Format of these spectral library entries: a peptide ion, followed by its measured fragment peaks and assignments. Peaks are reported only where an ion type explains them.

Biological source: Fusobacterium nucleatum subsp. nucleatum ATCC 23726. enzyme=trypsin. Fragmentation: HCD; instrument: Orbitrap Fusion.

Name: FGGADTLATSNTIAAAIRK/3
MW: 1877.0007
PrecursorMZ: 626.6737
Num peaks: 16
177.103 16 a2
205.098 32 b2
262.119 35 b3
301.115 14 internal-GGAD
416.299 8 y3
487.337 19 y4
558.374 37 y5
629.411 100 y6
742.497 34 y7
843.544 20 y8
957.587 20 y9
1044.619 33 y10
1128.644 7 y11-17
1145.667 35 y11
1199.685 8 y12-17
1216.704 32 y12
Probability correct: 0.99

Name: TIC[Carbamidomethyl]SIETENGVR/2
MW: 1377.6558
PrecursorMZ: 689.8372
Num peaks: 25
133.043 13 imm C(cam)
175.119 8 y1
187.144 100 a2
201.124 3 internal-SI
215.139 36 b2
220.075 4 internal-C[Carbamidomethyl]S-28
230.060 5 internal-C[Carbamidomethyl]S-18
248.071 7 internal-C[Carbamidomethyl]S
331.210 3 y3
343.144 7 internal-IC[Carbamidomethyl]S-18
361.155 3 internal-IC[Carbamidomethyl]S
375.171 3 b3
428.226 3 y4-17
444.192 2 b4-18
445.253 8 y4
574.296 5 y5
675.344 19 y6
786.377 5 y7-18
804.386 29 y7
917.470 15 y8
986.493 2 y9-18
1004.502 24 y9
1146.524 3 y10-18
1147.510 4 y10-17
1164.534 34 y10
Probability correct: 0.99